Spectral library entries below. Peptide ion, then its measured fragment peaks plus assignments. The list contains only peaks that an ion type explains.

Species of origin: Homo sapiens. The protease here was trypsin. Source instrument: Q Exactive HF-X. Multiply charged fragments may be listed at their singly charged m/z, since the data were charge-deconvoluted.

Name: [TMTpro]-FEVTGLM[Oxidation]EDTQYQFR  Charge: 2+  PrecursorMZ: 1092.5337
120.081 <32> (immonium F)
136.076 <46> (immonium Y)
157.109 <23> (y1-H2O)
158.093 <67> (y1-NH3)
175.119 <255> (y1)
305.161 <73> (y2-NH3)
305.214 <219> (cleaved tag)
322.188 <61> (y2)
424.289 <200> (a1)
433.220 <37> (y3-NH3)
450.246 <50> (y3)
452.284 <320> (b1)
553.332 <111> (a2)
581.327 <461> (b2)
596.284 <51> (y4-NH3)
613.310 <57> (y4)
652.400 <102> (a3)
680.395 <289> (b3)
741.369 <98> (y5)
753.447 <26> (a4)
781.443 <164> (b4)
820.453 <26> (b5-H2O)
825.391 <43> (y6-NH3)
838.465 <203> (b5)
842.417 <999> (y6)
923.553 <92> (a6)
940.416 <34> (y7-NH3)
951.548 <146> (b6)
957.443 <181> (y7)
1034.584 <46> (b7-CH4SO)
1068.471 <34> (y8-H2O)
1086.487 <110> (y8)
1163.628 <26> (b8-CH4SO)
1169.524 <150> (y9-CH4SO)
1278.656 <94> (b9-CH4SO)
1282.603 <45> (y10-CH4SO)
1339.629 <285> (y11-CH4SO)
1403.630 <27> (y11)
1440.677 <298> (y12-CH4SO)
1507.762 <38> (b11-CH4SO)
1539.746 <232> (y13-CH4SO)
1668.790 <186> (y14-CH4SO)
Confidence: near certain

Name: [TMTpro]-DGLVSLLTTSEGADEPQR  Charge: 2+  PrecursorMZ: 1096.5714
112.087 <24> (immonium R-NH3)
158.093 <25> (y1-NH3)
175.119 <258> (y1)
226.119 <81> (int(PQ))
286.151 <51> (y2-NH3)
305.214 <78> (cleaved tag)
382.220 <25> (y3-H2O)
383.204 <280> (y3-NH3)
400.231 <777> (y3)
420.242 <407> (b1)
477.264 <204> (b2)
511.263 <159> (y4-H2O)
512.246 <15> (y4-NH3)
529.273 <999> (y4)
562.353 <264> (a3)
590.348 <524> (b3)
627.274 <30> (y5-NH3)
644.300 <37> (y5)
661.421 <81> (a4)
689.416 <421> (b4)
715.338 <23> (y6)
748.452 <25> (a5)
755.331 <33> (y7-NH3)
758.438 <130> (b5-H2O)
772.359 <359> (y7)
776.448 <289> (b5)
861.539 <48> (a6)
871.522 <167> (b6-H2O)
889.533 <213> (b6)
901.402 <61> (y8)
974.621 <18> (a7)
988.433 <110> (y9)
1002.617 <242> (b7)
1085.652 <31> (b8-H2O)
1089.482 <133> (y10)
1103.665 <72> (b8)
1172.513 <29> (y11-H2O)
1186.698 <32> (b9-H2O)
1190.528 <278> (y11)
1204.709 <34> (b9)
1273.733 <27> (b10-H2O)
1285.595 <15> (y12-H2O)
1303.615 <255> (y12)
1402.779 <24> (b11-H2O)
1416.697 <151> (y13)
1420.789 <25> (b11)
1485.724 <28> (y14-H2O)
1503.730 <441> (y14)
1602.800 <232> (y15)
1663.875 <84> (b14)
1715.888 <34> (y16)
1754.894 <49> (y17-H2O)
1772.905 <559> (y17)
1792.918 <34> (b15)
Confidence: near certain